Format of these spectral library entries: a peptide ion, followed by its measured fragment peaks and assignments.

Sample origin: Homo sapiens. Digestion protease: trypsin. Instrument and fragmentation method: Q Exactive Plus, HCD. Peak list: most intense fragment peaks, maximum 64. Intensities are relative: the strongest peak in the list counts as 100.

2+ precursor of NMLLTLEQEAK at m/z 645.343
m/z: 101.071 Int.: 20 <Imm-Q>
m/z: 102.055 Int.: 9 <Imm-E>
m/z: 104.053 Int.: 23 <Imm-M>
m/z: 110.072 Int.: 87
m/z: 120.081 Int.: 79
m/z: 129.066 Int.: 8
m/z: 129.102 Int.: 41 <y1-H2O>
m/z: 130.065 Int.: 8
m/z: 130.086 Int.: 22 <y1-NH3>
m/z: 133.043 Int.: 9
m/z: 136.076 Int.: 41
m/z: 143.118 Int.: 21
m/z: 147.113 Int.: 33 <y1>
m/z: 157.134 Int.: 23
m/z: 159.092 Int.: 25
m/z: 169.097 Int.: 8
m/z: 170.092 Int.: 70
m/z: 171.113 Int.: 10
m/z: 171.149 Int.: 37
m/z: 173.128 Int.: 90
m/z: 175.119 Int.: 55
m/z: 183.149 Int.: 9
m/z: 185.128 Int.: 20
m/z: 185.165 Int.: 25
m/z: 187.107 Int.: 11
m/z: 195.088 Int.: 9
m/z: 197.128 Int.: 27
m/z: 199.145 Int.: 8
m/z: 199.180 Int.: 48
m/z: 201.105 Int.: 8
m/z: 201.123 Int.: 48 <y2-NH3>
m/z: 209.104 Int.: 17
m/z: 211.143 Int.: 10
m/z: 213.158 Int.: 16
m/z: 214.154 Int.: 21
m/z: 215.138 Int.: 24
m/z: 218.096 Int.: 42 <a2>
m/z: 227.175 Int.: 22
m/z: 228.135 Int.: 17
m/z: 232.140 Int.: 28
m/z: 243.134 Int.: 11
m/z: 244.165 Int.: 21
m/z: 246.091 Int.: 49 <b2>
m/z: 258.145 Int.: 27
m/z: 307.144 Int.: 19
m/z: 341.218 Int.: 41
m/z: 345.224 Int.: 10
m/z: 359.174 Int.: 56 <b3>
m/z: 375.166 Int.: 8
m/z: 458.307 Int.: 37
m/z: 475.247 Int.: 19 <y4>
m/z: 604.294 Int.: 22 <y5>
m/z: 614.396 Int.: 30
m/z: 630.292 Int.: 10
m/z: 675.362 Int.: 11
m/z: 707.711 Int.: 17
m/z: 742.451 Int.: 10
m/z: 803.443 Int.: 100
m/z: 818.419 Int.: 52 <y7>
m/z: 918.462 Int.: 30
m/z: 931.505 Int.: 47 <y8>
m/z: 1044.584 Int.: 27 <y9>
m/z: 1062.538 Int.: 9
m/z: 1088.558 Int.: 28
Conf.: near certain, 99%

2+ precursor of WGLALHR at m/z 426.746
m/z: 101.071 Int.: 2
m/z: 110.072 Int.: 16 <Imm-H>
m/z: 112.087 Int.: 3 <Imm-R-NH3>
m/z: 120.081 Int.: 24
m/z: 128.107 Int.: 2
m/z: 129.102 Int.: 9
m/z: 130.065 Int.: 32
m/z: 132.081 Int.: 28
m/z: 136.076 Int.: 7
m/z: 143.118 Int.: 6 <int. GL-CO>
m/z: 144.081 Int.: 3
m/z: 147.113 Int.: 6
m/z: 157.133 Int.: 3
m/z: 159.092 Int.: 100 <Imm-W>
m/z: 170.060 Int.: 51
m/z: 171.091 Int.: 3
m/z: 171.112 Int.: 2 <int. GL>
m/z: 173.129 Int.: 22
m/z: 175.119 Int.: 39 <y1>
m/z: 185.165 Int.: 11
m/z: 187.144 Int.: 2
m/z: 197.128 Int.: 2
m/z: 198.127 Int.: 2
m/z: 199.087 Int.: 12
m/z: 201.123 Int.: 8
m/z: 203.120 Int.: 9
m/z: 207.113 Int.: 2
m/z: 213.160 Int.: 2
m/z: 217.099 Int.: 2
m/z: 227.081 Int.: 29
m/z: 242.148 Int.: 2 <int. GLA>
m/z: 244.108 Int.: 28 <b2>
m/z: 251.150 Int.: 3 <int. LH>
m/z: 252.147 Int.: 3
m/z: 295.150 Int.: 7 <y2-NH3>
m/z: 312.175 Int.: 24 <y2>
m/z: 321.173 Int.: 6
m/z: 326.172 Int.: 7
m/z: 357.193 Int.: 3 <b3>
m/z: 361.691 Int.: 15
m/z: 368.716 Int.: 6
m/z: 375.202 Int.: 3
m/z: 382.713 Int.: 2
m/z: 404.234 Int.: 10
m/z: 409.229 Int.: 2
m/z: 411.201 Int.: 2
m/z: 418.232 Int.: 90 <prec-NH3++>
m/z: 496.298 Int.: 47 <y4>
m/z: 523.262 Int.: 3
m/z: 544.288 Int.: 5
m/z: 592.354 Int.: 2 <y5-NH3>
m/z: 609.386 Int.: 28 <y5>
m/z: 622.327 Int.: 8
m/z: 633.351 Int.: 3
m/z: 641.338 Int.: 13
m/z: 649.377 Int.: 6 <y6-NH3>
m/z: 651.332 Int.: 3
m/z: 666.404 Int.: 85 <y6>
m/z: 679.359 Int.: 5
m/z: 694.378 Int.: 3
m/z: 704.368 Int.: 2
m/z: 714.462 Int.: 2
m/z: 721.406 Int.: 9
m/z: 722.372 Int.: 11
Conf.: near certain, 99%

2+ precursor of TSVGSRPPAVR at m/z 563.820
m/z: 101.071 Int.: 7
m/z: 101.108 Int.: 4
m/z: 110.072 Int.: 49
m/z: 112.087 Int.: 6 <Imm-R-NH3>
m/z: 115.087 Int.: 5
m/z: 116.070 Int.: 7
m/z: 129.102 Int.: 52 <int. VG-CO>
m/z: 130.086 Int.: 9
m/z: 131.118 Int.: 7
m/z: 136.076 Int.: 18
m/z: 143.082 Int.: 7
m/z: 147.113 Int.: 23
m/z: 157.096 Int.: 4 <int. VG>
m/z: 158.091 Int.: 5 <y1-NH3>
m/z: 159.113 Int.: 6 <int. SV-CO>
m/z: 161.092 Int.: 15 <a2>
m/z: 167.549 Int.: 5
m/z: 171.077 Int.: 13 <b2-H2O>
m/z: 175.119 Int.: 100 <y1>
m/z: 185.092 Int.: 4
m/z: 187.108 Int.: 5 <int. SV>
m/z: 189.087 Int.: 27 <b2>
m/z: 225.123 Int.: 5
m/z: 244.167 Int.: 4
m/z: 245.077 Int.: 5
m/z: 257.159 Int.: 4 <y2-NH3>
m/z: 270.145 Int.: 16 <b3-H2O>
m/z: 281.027 Int.: 4
m/z: 392.716 Int.: 6
m/z: 411.730 Int.: 4 <y8-NH3++>
m/z: 422.201 Int.: 8
m/z: 427.729 Int.: 6
m/z: 470.286 Int.: 4
m/z: 478.724 Int.: 48
m/z: 492.222 Int.: 5
m/z: 513.293 Int.: 4 <y10++>
m/z: 522.301 Int.: 5 <y5-NH3>
m/z: 537.820 Int.: 5
m/z: 539.331 Int.: 48 <y5>
m/z: 541.807 Int.: 61
m/z: 554.819 Int.: 39 <prec-H2O++>
m/z: 555.312 Int.: 20 <prec-NH3++>
m/z: 560.315 Int.: 5 <a6>
m/z: 588.310 Int.: 25 <b6>
m/z: 685.361 Int.: 7 <b7>
m/z: 723.837 Int.: 18
m/z: 765.437 Int.: 9 <y7-NH3>
m/z: 822.456 Int.: 47 <y8-NH3>
m/z: 825.441 Int.: 4
m/z: 843.399 Int.: 5
m/z: 853.440 Int.: 5
m/z: 860.442 Int.: 5
m/z: 921.526 Int.: 9 <y9-NH3>
m/z: 924.524 Int.: 18 <a10>
m/z: 952.517 Int.: 33 <b10>
m/z: 988.500 Int.: 6
m/z: 999.454 Int.: 6
Conf.: near certain, 99%

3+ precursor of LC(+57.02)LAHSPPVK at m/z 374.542
m/z: 110.072 Int.: 28 <Imm-H>
m/z: 120.081 Int.: 2
m/z: 129.102 Int.: 31 <y1-H2O>
m/z: 130.086 Int.: 30 <y1-NH3>
m/z: 131.118 Int.: 13
m/z: 133.043 Int.: 7 <Imm-C(cam)>
m/z: 147.113 Int.: 48 <y1>
m/z: 159.113 Int.: 33
m/z: 173.128 Int.: 6
m/z: 175.118 Int.: 6
m/z: 183.113 Int.: 2
m/z: 183.149 Int.: 14
m/z: 187.107 Int.: 14
m/z: 187.144 Int.: 3
m/z: 197.129 Int.: 3
m/z: 199.180 Int.: 2
m/z: 201.123 Int.: 3
m/z: 209.103 Int.: 3
m/z: 211.144 Int.: 21
m/z: 215.139 Int.: 3
m/z: 235.670 Int.: 2
m/z: 242.187 Int.: 3
m/z: 246.127 Int.: 20 <a2>
m/z: 255.132 Int.: 32
m/z: 260.196 Int.: 26
m/z: 269.130 Int.: 10
m/z: 270.145 Int.: 5
m/z: 274.121 Int.: 10 <b2>
m/z: 284.160 Int.: 8
m/z: 288.151 Int.: 3
m/z: 294.180 Int.: 3 <int. PPV>
m/z: 296.134 Int.: 3 <int. AHS>
m/z: 302.169 Int.: 10
m/z: 318.201 Int.: 3
m/z: 318.648 Int.: 2
m/z: 323.685 Int.: 6 <y6-H2O++>
m/z: 325.672 Int.: 8
m/z: 332.692 Int.: 8 <y6++>
m/z: 343.233 Int.: 11 <y3>
m/z: 353.182 Int.: 3
m/z: 361.245 Int.: 18
m/z: 371.191 Int.: 16
m/z: 389.202 Int.: 10
m/z: 400.192 Int.: 2
m/z: 424.754 Int.: 3 <y8++>
m/z: 440.286 Int.: 21 <y4>
m/z: 466.265 Int.: 3
m/z: 470.332 Int.: 9
m/z: 474.327 Int.: 5
m/z: 484.274 Int.: 3
m/z: 495.759 Int.: 2 <y9-H2O++>
m/z: 504.768 Int.: 8 <y9++>
m/z: 509.257 Int.: 7
m/z: 527.319 Int.: 10 <y5>
m/z: 537.252 Int.: 31
m/z: 538.341 Int.: 2
m/z: 561.361 Int.: 38
m/z: 569.247 Int.: 3
m/z: 612.368 Int.: 7
m/z: 630.379 Int.: 10
m/z: 648.392 Int.: 100
m/z: 650.323 Int.: 4
m/z: 664.375 Int.: 2 <y6>
m/z: 735.412 Int.: 6 <y7>
Conf.: near certain, 99%

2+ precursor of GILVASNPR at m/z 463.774
m/z: 101.071 Int.: 6
m/z: 110.071 Int.: 24
m/z: 120.081 Int.: 61
m/z: 125.071 Int.: 4
m/z: 127.086 Int.: 4
m/z: 129.102 Int.: 27
m/z: 130.065 Int.: 4
m/z: 130.086 Int.: 8
m/z: 136.075 Int.: 17
m/z: 143.118 Int.: 59 <a2>
m/z: 147.112 Int.: 13
m/z: 165.102 Int.: 14
m/z: 169.133 Int.: 7
m/z: 171.112 Int.: 37 <b2>
m/z: 175.119 Int.: 18 <y1>
m/z: 181.097 Int.: 10
m/z: 183.149 Int.: 4
m/z: 185.165 Int.: 29 <int. LV-CO>
m/z: 211.144 Int.: 4
m/z: 213.086 Int.: 5
m/z: 213.159 Int.: 11 <int. LV>
m/z: 217.099 Int.: 12
m/z: 226.154 Int.: 5
m/z: 230.113 Int.: 5
m/z: 233.164 Int.: 4
m/z: 234.123 Int.: 10
m/z: 239.175 Int.: 8
m/z: 244.165 Int.: 24
m/z: 255.144 Int.: 18 <y2-NH3>
m/z: 272.170 Int.: 11 <y2>
m/z: 275.170 Int.: 9
m/z: 284.196 Int.: 26 <b3>
m/z: 333.681 Int.: 5
m/z: 340.706 Int.: 8
m/z: 341.209 Int.: 15
m/z: 359.120 Int.: 4
m/z: 359.239 Int.: 6
m/z: 369.186 Int.: 4 <y3-NH3>
m/z: 373.218 Int.: 6
m/z: 386.213 Int.: 5 <y3>
m/z: 389.735 Int.: 5
m/z: 390.197 Int.: 8
m/z: 406.710 Int.: 24
m/z: 431.254 Int.: 24
m/z: 456.169 Int.: 11
m/z: 473.245 Int.: 23 <y4>
m/z: 474.731 Int.: 4
m/z: 505.224 Int.: 7
m/z: 541.259 Int.: 4
m/z: 544.282 Int.: 100 <y5>
m/z: 569.248 Int.: 6
m/z: 571.321 Int.: 13
m/z: 583.353 Int.: 11
m/z: 584.357 Int.: 20
m/z: 585.376 Int.: 7
m/z: 618.307 Int.: 8
m/z: 643.350 Int.: 65 <y6>
m/z: 680.409 Int.: 11
m/z: 681.410 Int.: 28
m/z: 715.360 Int.: 14
m/z: 756.432 Int.: 33 <y7>
m/z: 778.334 Int.: 6
m/z: 778.463 Int.: 5
m/z: 812.412 Int.: 9
Conf.: near certain, 99%

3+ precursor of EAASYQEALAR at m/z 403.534
m/z: 101.071 Int.: 28 <Imm-Q>
m/z: 102.055 Int.: 22 <a1>
m/z: 104.053 Int.: 4
m/z: 110.072 Int.: 29
m/z: 112.087 Int.: 4 <Imm-R-NH3>
m/z: 115.087 Int.: 6
m/z: 116.071 Int.: 5
m/z: 120.081 Int.: 48
m/z: 127.086 Int.: 6
m/z: 129.066 Int.: 7
m/z: 129.102 Int.: 20
m/z: 130.050 Int.: 4
m/z: 130.086 Int.: 15
m/z: 136.076 Int.: 100 <Imm-Y>
m/z: 141.066 Int.: 6
m/z: 147.113 Int.: 23
m/z: 155.081 Int.: 8
m/z: 157.134 Int.: 24 <int. AL-CO>
m/z: 158.093 Int.: 22 <y1-NH3>
m/z: 159.093 Int.: 6
m/z: 172.663 Int.: 4
m/z: 173.093 Int.: 4 <a2>
m/z: 175.090 Int.: 9
m/z: 175.119 Int.: 89 <y1>
m/z: 181.097 Int.: 6
m/z: 183.077 Int.: 14 <b2-H2O>
m/z: 184.454 Int.: 4
m/z: 185.129 Int.: 20 <int. AL>
m/z: 201.088 Int.: 9 <b2>
m/z: 201.123 Int.: 20
m/z: 202.723 Int.: 4
m/z: 203.084 Int.: 4
m/z: 205.097 Int.: 4
m/z: 223.107 Int.: 5
m/z: 226.119 Int.: 8
m/z: 229.131 Int.: 7 <y2-NH3>
m/z: 237.123 Int.: 5
m/z: 241.081 Int.: 7
m/z: 246.156 Int.: 25 <y2>
m/z: 247.109 Int.: 8
m/z: 254.114 Int.: 5 <b3-H2O>
m/z: 256.169 Int.: 5
m/z: 261.157 Int.: 6
m/z: 288.204 Int.: 20
m/z: 322.188 Int.: 24
m/z: 323.135 Int.: 16
m/z: 332.124 Int.: 8
m/z: 341.147 Int.: 16 <b4-H2O>
m/z: 359.240 Int.: 28 <y3>
m/z: 368.212 Int.: 23
m/z: 375.696 Int.: 4
m/z: 385.238 Int.: 45
m/z: 386.223 Int.: 21
m/z: 430.276 Int.: 47 <y4>
m/z: 437.222 Int.: 6
m/z: 559.319 Int.: 32 <y5>
m/z: 577.278 Int.: 7
m/z: 606.325 Int.: 4
m/z: 607.386 Int.: 4
m/z: 619.345 Int.: 4
m/z: 623.285 Int.: 21
m/z: 670.358 Int.: 9
m/z: 694.316 Int.: 16
m/z: 886.218 Int.: 4
Conf.: near certain, 99%